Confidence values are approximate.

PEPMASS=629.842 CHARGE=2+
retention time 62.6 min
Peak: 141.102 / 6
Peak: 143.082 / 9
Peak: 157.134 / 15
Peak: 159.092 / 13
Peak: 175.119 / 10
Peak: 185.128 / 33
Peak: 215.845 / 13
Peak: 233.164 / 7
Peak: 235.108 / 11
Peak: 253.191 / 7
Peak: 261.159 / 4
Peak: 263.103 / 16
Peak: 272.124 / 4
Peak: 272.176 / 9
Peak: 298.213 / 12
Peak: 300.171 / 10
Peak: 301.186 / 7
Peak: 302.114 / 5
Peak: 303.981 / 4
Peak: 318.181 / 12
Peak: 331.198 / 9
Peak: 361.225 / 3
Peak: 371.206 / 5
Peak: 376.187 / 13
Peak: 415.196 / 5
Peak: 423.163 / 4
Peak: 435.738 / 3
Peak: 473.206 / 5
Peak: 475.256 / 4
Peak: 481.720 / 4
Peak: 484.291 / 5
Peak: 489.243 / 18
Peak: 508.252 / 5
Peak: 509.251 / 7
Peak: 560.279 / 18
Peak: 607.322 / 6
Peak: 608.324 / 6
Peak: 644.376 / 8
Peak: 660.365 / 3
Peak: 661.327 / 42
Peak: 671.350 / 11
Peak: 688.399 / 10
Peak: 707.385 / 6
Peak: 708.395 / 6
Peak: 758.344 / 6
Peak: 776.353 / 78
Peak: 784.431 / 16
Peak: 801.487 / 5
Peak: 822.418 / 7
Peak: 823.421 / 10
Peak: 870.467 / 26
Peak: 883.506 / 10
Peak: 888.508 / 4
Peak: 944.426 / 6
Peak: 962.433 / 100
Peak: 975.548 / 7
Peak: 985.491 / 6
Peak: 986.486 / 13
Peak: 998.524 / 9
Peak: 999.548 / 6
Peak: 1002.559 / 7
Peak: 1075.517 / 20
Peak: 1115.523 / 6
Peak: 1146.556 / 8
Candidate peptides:
#1 DFLVLAQTHSK, 85%
#2 something unlisted, 15%
Modified residues: none
Theoretical neutral mass: 1257.6717 Da
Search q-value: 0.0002
Source protein: Oxysterol-binding protein (OSBP, E1BPW1)
Location: 280-290
Residues the ladder does not order: D1-F2, A6-T8, H9-K11
Matched peaks: [(235.108, "a(2)"), (263.103, "b(2)"), (371.206, "y(3)"), (376.187, "b(3)"), (475.256, "b(4)"), (671.350, "y(6)"), (784.431, "y(7)"), (870.467, "b(8)-H2O"), (883.506, "y(8)")]
Another precursor seems to contribute: LAIWDTAGQER/2 at m/z 630.32, with y(1) 175.119, b(2) 185.128, b(3) 298.213, b(4) 484.291, y(4) 489.243, y(5) 560.279, y(6) 661.327, y(7) 776.353, y(8) 962.433, y(9) 1075.517, y(10) 1146.556

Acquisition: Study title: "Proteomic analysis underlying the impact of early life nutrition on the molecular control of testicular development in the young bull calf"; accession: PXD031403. Organism of origin: Bos taurus. The sample: material: testes parenchyma. The enzyme used for digestion was trypsin. Run on Q Exactive, fragmented with HCD.